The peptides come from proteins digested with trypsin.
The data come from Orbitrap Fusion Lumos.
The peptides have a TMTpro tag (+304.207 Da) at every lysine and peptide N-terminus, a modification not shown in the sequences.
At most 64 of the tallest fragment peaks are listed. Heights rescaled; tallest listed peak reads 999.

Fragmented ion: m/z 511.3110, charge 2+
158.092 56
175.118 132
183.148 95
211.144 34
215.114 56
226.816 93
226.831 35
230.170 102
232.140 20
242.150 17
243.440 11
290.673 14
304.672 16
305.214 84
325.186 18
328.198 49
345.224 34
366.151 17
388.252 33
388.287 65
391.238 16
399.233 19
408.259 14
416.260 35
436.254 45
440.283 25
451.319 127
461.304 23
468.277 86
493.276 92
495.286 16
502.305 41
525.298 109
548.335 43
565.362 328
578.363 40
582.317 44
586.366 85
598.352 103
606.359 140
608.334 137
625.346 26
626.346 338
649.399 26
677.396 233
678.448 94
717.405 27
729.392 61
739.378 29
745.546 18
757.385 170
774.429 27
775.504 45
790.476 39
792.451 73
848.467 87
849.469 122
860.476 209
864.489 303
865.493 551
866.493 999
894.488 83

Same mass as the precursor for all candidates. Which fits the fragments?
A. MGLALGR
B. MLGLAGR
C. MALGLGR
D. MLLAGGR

Selected: A, MGLALGR.

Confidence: 0.99
Ion assignments: 175.118 is y1, 232.140 is y2, 345.224 is y3, 416.260 is y4, 586.366 is y6, 436.254 is b1, 493.276 is b2, 606.359 is b3, 677.396 is b4, 790.476 is b5, 158.092 is y1-NH3, 215.114 is y2-NH3, 328.198 is y3-NH3, 399.233 is y4-NH3, 408.259 is a1, 578.363 is a3, 649.399 is a4, 502.305 is prec-H2O 2+, 305.214 is tag ion